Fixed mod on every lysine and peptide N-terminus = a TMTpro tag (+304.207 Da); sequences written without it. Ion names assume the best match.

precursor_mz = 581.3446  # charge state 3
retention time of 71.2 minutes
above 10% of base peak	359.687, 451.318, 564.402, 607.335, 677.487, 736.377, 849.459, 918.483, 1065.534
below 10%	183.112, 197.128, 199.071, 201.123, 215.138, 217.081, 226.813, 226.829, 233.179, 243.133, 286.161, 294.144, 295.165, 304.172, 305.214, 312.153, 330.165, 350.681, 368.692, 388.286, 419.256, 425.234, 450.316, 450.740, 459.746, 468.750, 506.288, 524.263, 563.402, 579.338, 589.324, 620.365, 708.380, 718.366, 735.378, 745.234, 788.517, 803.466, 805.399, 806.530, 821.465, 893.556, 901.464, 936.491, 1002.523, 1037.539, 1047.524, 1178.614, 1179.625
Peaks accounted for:
y1 451.318
y2 564.402
y3 677.487
y4 806.530
y5 893.556
b1 419.256
b2 506.288
b3 607.335
b4 736.377
b5 849.459
b6 936.491
b7 1065.534
b8 1178.614
y4-18 788.517
b3-18 589.324
b4-18 718.366
b6-18 918.483
b7-18 1047.524
a3 579.338
a4 708.380
a5 821.465
a7 1037.539
internal IS-18 183.112
internal SE-18 199.071
internal IS 201.123
internal EI-28 215.138
internal SE 217.081
internal EI 243.133
internal EIS-18 312.153
internal EIS 330.165
intact tag 305.214
Best candidate: NSTEISELIK (0.99)
Formula: C64[13C]14H134N14[15N]4O25 | Precursor mass error: +0.1 ppm | Intensity explained: 80% | Bond coverage: 9 of 9 | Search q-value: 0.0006

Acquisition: The protein sample was treated with trypsin for digestion. MS/MS acquired on Orbitrap Fusion Lumos.